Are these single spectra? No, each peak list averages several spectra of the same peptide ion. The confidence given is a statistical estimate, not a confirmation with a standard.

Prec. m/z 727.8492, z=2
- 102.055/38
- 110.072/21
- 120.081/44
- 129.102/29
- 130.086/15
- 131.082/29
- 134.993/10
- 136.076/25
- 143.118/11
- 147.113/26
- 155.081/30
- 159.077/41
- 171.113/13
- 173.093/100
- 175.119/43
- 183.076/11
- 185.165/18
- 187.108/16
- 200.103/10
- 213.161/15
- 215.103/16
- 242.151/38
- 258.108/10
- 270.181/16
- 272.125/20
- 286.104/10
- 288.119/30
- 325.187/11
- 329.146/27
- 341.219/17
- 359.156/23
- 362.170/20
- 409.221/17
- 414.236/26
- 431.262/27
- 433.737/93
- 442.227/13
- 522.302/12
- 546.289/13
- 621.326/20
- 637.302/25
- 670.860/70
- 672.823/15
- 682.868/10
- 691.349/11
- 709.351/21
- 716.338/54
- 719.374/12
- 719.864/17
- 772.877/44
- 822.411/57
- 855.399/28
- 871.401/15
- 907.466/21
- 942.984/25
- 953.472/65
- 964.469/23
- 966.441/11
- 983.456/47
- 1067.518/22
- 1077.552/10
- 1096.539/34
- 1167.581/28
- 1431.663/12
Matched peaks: 175.119 -> y1 | 409.221 -> y3 | 522.302 -> y4 | 855.399 -> y6 | 983.456 -> y7 | 1096.539 -> y8 | 1167.581 -> y9 | 159.077 -> b2 | 288.119 -> b3 | 359.156 -> b4 | 966.441 -> y7-NH3 | 131.082 -> a2 | 272.125 -> int(AEA) | 442.227 -> int(EALQ) | 102.055 -> immonium E | 120.081 -> immonium F
Plausible peptides: {"SAEALQW(diox)DLSFR": "99%"}
Modifications: dioxidation on W7
Calculated mass: 1453.6838 Da
Bond coverage: 8 of 11
Protein: Ribonuclease E (rne, P21513)
Protein's organism: Escherichia coli
Order taken from the database: S1-A2, W7-D8, S10-F11

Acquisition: Material from Escherichia coli was analysed. Fragmentation by HCD.